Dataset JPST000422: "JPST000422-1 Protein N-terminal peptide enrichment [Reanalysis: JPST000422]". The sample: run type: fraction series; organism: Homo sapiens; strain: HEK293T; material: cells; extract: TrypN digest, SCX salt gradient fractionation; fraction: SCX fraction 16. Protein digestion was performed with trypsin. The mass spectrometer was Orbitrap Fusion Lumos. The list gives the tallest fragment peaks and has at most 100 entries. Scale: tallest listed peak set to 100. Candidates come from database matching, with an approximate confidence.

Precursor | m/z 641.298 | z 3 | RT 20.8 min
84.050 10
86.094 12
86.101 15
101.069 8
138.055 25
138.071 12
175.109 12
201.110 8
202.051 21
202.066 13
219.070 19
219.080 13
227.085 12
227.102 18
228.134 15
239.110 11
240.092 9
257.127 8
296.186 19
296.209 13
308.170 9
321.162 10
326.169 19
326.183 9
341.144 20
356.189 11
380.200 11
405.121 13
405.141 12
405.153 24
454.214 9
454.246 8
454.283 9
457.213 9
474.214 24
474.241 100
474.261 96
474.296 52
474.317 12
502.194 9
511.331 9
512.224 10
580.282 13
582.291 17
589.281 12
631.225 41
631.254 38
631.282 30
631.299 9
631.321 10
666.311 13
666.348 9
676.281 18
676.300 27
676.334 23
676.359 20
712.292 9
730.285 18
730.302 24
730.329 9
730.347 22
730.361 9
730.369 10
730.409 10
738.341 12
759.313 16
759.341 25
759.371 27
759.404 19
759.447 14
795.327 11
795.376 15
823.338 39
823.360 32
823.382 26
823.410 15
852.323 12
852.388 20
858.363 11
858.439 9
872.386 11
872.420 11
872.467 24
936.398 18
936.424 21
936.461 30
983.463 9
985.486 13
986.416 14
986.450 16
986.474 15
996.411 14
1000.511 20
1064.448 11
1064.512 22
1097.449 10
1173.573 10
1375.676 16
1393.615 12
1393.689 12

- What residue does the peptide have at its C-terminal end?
  The residue is arginine (R).

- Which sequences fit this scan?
  AM(ox)ADPEVQQIM(ox)SDPAMR - very high, 99%

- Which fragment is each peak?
  86.094 [Imm-L/I]; 101.069 [Imm-Q]; 219.080 [b2]; 326.169 [internal-PEV]; 341.144 [b4-CH4SO]; 356.189 [internal-VQQ]; 405.141 [b4]; 457.213 [y4-NH3]; 474.241 [y4]; 502.194 [b5]; 582.291 [internal-PEVQQ]; 589.281 [y5]; 631.225 [b6]; 666.311 [b7-CH4SO]; 676.300 [y6]; 712.292 [b7-H2O]; 730.302 [b7]; 759.341 [y7-CH4SO]; 759.371 [y13++]; 823.338 [y7]; 852.388 [y15++]; 858.363 [b8]; 872.420 [y8-CH4SO]; 936.424 [y8]; 986.416 [b9]; 1064.512 [y9]

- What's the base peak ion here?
  The ion at m/z 474.241 is y4, corresponding to the last 4 residues (PAMR), charge 1+.

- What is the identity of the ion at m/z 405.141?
  m/z: 405.141 | Ion: b4 | Description: the first 4 residues (AMAD), charge 1+

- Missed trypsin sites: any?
  None present.

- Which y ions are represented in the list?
  y4, y5, y6, y7, y8, y9, y13 and y15.